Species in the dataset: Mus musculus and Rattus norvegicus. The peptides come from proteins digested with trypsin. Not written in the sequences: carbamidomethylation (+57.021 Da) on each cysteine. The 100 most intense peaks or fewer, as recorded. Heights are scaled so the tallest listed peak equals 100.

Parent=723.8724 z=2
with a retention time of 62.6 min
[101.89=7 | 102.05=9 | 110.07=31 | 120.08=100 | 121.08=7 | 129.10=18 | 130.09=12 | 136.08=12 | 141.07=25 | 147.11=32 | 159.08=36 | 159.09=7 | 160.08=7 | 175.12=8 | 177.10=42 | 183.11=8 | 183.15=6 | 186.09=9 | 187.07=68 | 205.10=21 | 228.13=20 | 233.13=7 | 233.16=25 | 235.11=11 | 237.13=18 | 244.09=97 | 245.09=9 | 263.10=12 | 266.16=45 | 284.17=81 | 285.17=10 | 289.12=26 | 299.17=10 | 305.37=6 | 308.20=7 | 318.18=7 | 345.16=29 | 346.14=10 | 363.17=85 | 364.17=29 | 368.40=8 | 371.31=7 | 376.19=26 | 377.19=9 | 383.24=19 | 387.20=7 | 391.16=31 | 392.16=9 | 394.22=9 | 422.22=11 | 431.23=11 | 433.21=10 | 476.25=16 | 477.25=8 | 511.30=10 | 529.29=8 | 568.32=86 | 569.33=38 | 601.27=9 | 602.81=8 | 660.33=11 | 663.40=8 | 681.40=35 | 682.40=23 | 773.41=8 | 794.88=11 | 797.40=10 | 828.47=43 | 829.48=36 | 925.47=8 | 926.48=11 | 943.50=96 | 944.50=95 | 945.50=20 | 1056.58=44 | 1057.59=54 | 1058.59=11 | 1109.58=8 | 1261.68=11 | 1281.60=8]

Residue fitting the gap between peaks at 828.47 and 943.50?
Observed 115.03, residue mass 115.03, matched to aspartate (D).

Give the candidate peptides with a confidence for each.
GEGFIDFIGQVHK
Probability: 99%
Could also be: none found

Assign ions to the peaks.
  120.08 immonium F
  244.09 b3
  943.50 y8
  944.50 y8 iso1
  568.32 y5
  363.17 a4
  284.17 y2
  187.07 b2
  1057.59 y9 iso1
  266.16 y2-H2O
  1056.58 y9
  828.47 y7
  177.10 internal-GF-CO
  569.33 y5 iso1
  829.48 y7 iso1
  159.08 a2
  681.40 y6
  147.11 y1
  391.16 b4
  110.07 immonium H
  364.17 a4 iso1
  376.19 internal-FID
  682.40 y6 iso1
  205.10 internal-GF
  228.13 internal-QV
  945.50 y8 iso2
  383.24 y3
  237.13 internal-VH
  129.10 y1-H2O
  263.10 internal-DF
  130.09 y1-NH3
  235.11 internal-DF-CO
  1058.59 y9 iso2
  422.22 internal-GQVH
  926.48 y8-NH3
  299.17 internal-IGQ
  285.17 y2 iso1
  511.30 y4
  433.21 internal-GFID
  245.09 b3 iso1
  186.09 internal-GQ
  102.05 immonium E
  925.47 y8-H2O
  121.08 immonium F iso1
  318.18 internal-GFI
  160.08 a2 iso1

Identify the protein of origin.
Receptor-type tyrosine-protein phosphatase S (Ptprs, B0V2N1, Mus musculus), residues 1812 to 1824; the same sequence is also encoded elsewhere (other genes: 12).

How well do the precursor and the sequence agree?
By calculation the m/z is 723.8724, which means an error of 0.0 ppm.

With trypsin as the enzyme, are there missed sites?
No, none.

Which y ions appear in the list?
y1, y2, y3, y4, y5, y6, y7, y8 and y9.